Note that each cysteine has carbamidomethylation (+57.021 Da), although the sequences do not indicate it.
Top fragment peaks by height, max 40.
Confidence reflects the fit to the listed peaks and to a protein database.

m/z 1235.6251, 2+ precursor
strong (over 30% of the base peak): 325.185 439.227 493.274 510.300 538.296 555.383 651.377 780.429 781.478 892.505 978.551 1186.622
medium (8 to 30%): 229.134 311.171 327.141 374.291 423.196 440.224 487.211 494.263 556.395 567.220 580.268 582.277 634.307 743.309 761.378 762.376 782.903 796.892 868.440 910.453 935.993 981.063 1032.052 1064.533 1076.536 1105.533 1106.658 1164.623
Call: GGPVQVLEDEELKS(+79.97)QPEPLVVK (prob. 0.90)
Molecular formula: C106H177N26O39P | Mass error: -1.9 ppm | Intensity explained: 55% | Bonds covered: 8 of 21 | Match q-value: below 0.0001
What each peak is: y5 at 555.38 | y7 at 781.48 | y9 at 1076.54 | b4 at 311.17 | b5 at 439.23 | b6 at 538.30 | b7 at 651.38 | b8 at 780.43 | y8-NH3 at 892.51 | y9-H3PO4 at 978.55 | y10-H3PO4 at 1106.66 | a6 at 510.30 | p-H3PO4^2 at 1186.62 | int PVQ at 325.19

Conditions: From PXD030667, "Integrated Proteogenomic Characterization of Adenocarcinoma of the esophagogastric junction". The material is from Homo sapiens. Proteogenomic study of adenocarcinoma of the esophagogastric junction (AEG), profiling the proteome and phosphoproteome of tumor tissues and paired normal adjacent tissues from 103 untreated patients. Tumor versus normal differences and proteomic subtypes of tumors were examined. Proteins were proteolysed with trypsin. Note that the instrument was autoflex.